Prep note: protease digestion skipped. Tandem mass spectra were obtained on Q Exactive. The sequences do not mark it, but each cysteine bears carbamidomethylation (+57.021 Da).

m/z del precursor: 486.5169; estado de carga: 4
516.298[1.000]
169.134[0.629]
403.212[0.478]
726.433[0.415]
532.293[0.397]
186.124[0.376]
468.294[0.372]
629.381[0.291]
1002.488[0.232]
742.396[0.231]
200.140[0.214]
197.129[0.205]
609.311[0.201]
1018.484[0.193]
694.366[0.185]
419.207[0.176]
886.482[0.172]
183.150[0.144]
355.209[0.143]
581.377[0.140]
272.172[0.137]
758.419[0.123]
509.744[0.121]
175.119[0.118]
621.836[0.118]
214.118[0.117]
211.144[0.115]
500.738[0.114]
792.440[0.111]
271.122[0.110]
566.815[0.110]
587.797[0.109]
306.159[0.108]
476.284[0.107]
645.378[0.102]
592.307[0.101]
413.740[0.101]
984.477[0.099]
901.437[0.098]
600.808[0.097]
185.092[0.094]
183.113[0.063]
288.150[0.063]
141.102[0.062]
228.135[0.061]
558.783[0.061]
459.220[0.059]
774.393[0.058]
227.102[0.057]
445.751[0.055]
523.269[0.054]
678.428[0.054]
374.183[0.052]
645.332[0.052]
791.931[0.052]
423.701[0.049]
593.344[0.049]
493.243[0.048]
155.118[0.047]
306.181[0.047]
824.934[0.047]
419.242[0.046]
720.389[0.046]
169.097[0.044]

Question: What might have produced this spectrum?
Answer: AKPVSQMRM(+15.99)ATPLLMRP
Match confidence: 85%
Runners-up: AKPVSQM(+15.99)RMATPLLMRP (prob. 10%)
Positional isomers that this scan does not fully resolve.

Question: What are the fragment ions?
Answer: y2 +RP 272.17, y3 +M 403.21, y4 +L 516.30, y5 +L 629.38, y6 +P 726.43, y13^2+ 774.39, b2 +AK 200.14, b6^2+ 306.18, b7 +M 742.40, b9^2+ +RM(+15.99) 523.27, b10^2+ +A 558.78, b11^2+ +T 609.31, y6-NH3^2+ 355.21, b2-NH3 183.11, b6-H2O 593.34

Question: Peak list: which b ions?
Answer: b2, b6, b7, b9, b10 and b11.

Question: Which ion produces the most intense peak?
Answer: Peak at m/z 516.298, assigned y4: the last 4 residues (LMRP), charge 1+.

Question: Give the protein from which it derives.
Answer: H-2 class II histocompatibility antigen gamma chain (Cd74, P04441, Mus musculus), residues 84 to 100.

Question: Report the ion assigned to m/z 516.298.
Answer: The peak at m/z 516.298 is assigned to y4, which represents the last 4 residues (LMRP), charge 1+.